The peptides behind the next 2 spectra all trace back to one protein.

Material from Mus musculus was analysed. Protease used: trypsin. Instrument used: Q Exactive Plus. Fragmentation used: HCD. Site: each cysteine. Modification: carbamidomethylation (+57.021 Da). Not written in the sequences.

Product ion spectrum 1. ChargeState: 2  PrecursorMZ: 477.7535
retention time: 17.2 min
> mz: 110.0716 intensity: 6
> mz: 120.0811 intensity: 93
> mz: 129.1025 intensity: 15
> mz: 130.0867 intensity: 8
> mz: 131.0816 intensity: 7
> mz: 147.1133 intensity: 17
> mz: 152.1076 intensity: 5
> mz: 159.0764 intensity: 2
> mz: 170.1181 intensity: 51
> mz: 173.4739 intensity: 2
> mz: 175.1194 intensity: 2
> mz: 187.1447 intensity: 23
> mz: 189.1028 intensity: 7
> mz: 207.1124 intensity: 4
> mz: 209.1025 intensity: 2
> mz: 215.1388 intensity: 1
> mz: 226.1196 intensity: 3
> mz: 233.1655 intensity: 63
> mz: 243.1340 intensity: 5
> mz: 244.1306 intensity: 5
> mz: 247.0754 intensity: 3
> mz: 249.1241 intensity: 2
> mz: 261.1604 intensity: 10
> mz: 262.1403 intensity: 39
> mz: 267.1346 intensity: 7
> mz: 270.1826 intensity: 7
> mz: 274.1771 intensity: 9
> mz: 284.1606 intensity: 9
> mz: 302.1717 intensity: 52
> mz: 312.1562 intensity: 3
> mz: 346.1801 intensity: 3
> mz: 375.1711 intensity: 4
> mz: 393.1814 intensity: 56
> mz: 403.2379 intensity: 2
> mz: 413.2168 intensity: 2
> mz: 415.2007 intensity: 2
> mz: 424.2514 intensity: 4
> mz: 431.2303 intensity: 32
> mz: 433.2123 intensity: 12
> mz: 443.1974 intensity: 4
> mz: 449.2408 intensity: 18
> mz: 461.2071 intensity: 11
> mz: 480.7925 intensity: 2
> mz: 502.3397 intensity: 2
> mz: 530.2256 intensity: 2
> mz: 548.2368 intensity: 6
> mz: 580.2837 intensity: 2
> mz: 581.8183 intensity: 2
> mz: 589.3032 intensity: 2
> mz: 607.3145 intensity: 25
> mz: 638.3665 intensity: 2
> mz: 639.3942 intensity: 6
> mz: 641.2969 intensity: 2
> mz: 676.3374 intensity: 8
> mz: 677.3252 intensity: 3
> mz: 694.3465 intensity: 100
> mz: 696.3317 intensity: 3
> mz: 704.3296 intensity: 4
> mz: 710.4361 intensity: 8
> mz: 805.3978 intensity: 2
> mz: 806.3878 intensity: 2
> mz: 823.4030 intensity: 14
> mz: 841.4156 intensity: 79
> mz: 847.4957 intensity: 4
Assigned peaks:
mz,ion
120.0811,Imm-F
129.1025,y_1-H2O
130.0867,y_1-NH3
147.1133,y_1
233.1655,a_2
244.1306,y_2-H2O
247.0754,MD internal
261.1604,b_2
262.1403,y_2
274.1771,SK(hib)-CO internal
284.1606,SK(hib)-H2O internal
302.1717,SK(hib) internal
346.1801,K(hib)M internal
375.1711,y_3-H2O
393.1814,y_3
415.2007,SK(hib)M-H2O internal
431.2303,FSK(hib)-H2O internal
433.2123,SK(hib)M internal
449.2408,FSK(hib) internal
461.2071,K(hib)MD internal
548.2368,SK(hib)MD internal
580.2837,FSK(hib)M internal
589.3032,y_4-H2O
607.3145,y_4
676.3374,b_5-NH3
677.3252,y_5-NH3
694.3465,y_5
823.4030,y_6-H2O
841.4156,y_6
Peptide matches:
  IFSK(hib)MDK | good, 90%

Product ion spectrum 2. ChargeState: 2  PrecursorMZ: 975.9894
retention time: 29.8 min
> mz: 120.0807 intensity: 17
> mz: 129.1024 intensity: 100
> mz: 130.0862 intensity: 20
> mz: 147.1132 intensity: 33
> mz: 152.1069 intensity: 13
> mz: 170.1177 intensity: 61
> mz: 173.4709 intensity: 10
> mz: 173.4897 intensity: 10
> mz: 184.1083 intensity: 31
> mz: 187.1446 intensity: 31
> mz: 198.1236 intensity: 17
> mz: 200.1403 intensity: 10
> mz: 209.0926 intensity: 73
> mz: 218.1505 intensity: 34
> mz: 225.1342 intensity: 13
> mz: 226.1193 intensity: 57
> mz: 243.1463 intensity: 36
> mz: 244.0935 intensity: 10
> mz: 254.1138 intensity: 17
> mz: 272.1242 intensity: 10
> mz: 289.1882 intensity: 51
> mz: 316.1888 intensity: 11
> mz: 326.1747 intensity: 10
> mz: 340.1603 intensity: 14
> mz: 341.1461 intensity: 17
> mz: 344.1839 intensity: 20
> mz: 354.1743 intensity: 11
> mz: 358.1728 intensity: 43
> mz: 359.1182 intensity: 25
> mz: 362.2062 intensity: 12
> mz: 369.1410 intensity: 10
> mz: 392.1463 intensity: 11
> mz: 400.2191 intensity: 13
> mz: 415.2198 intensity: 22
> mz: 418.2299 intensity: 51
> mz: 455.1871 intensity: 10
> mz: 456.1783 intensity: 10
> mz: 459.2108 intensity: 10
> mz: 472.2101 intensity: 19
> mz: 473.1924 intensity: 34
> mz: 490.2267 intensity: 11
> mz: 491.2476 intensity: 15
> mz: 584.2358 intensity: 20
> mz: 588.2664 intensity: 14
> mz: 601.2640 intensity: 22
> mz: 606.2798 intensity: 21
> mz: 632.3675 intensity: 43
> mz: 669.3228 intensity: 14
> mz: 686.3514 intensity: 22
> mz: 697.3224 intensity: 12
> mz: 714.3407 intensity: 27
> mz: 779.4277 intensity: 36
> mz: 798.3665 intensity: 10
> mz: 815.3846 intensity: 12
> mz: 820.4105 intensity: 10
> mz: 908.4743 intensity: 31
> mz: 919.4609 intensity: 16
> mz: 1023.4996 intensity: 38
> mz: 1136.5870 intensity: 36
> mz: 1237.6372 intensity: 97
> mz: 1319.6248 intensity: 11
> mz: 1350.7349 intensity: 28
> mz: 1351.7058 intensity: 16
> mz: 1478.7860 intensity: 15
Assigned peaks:
mz,ion
120.0807,Imm-F
129.1024,y_1-H2O
130.0862,y_1-NH3
147.1132,y_1
200.1403,y_2-H2O
218.1505,y_2
225.1342,b_2-H2O
226.1193,b_2-NH3
243.1463,b_2
244.0935,DQ internal
254.1138,EAA-H2O internal
272.1242,EAA internal
289.1882,y_3
316.1888,K(hib)E-CO internal
326.1747,K(hib)E-H2O internal
340.1603,b_3-H2O
341.1461,b_3-NH3
344.1839,K(hib)E internal
358.1728,b_3
359.1182,DDQ internal
362.2062,FK(hib) internal
392.1463,DEF internal
400.2191,y_4-H2O
415.2198,K(hib)EA internal
418.2299,y_4
455.1871,b_4-H2O
456.1783,b_4-NH3
459.2108,TLDE internal
473.1924,b_4
491.2476,EFK(hib) internal
584.2358,b_5-NH3
601.2640,b_5
606.2798,DEFK(hib) internal
632.3675,y_5
686.3514,a_6
697.3224,b_6-NH3
714.3407,b_6
779.4277,y_6
798.3665,b_7-NH3
815.3846,b_7
908.4743,y_7
1023.4996,y_8
1136.5870,y_9
1237.6372,y_10
1319.6248,b_11
1350.7349,y_11
1478.7860,y_12
Peptide matches:
  NKDDQITLDEFK(hib)EAAK | good, 90%

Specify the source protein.
Visinin-like protein 1 (Vsnl1, P62761).

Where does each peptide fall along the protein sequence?
IFSKMDK (154-160), NKDDQITLDEFKEAAK (161-176).

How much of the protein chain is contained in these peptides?
Coverage = 23/191 residues = 12%.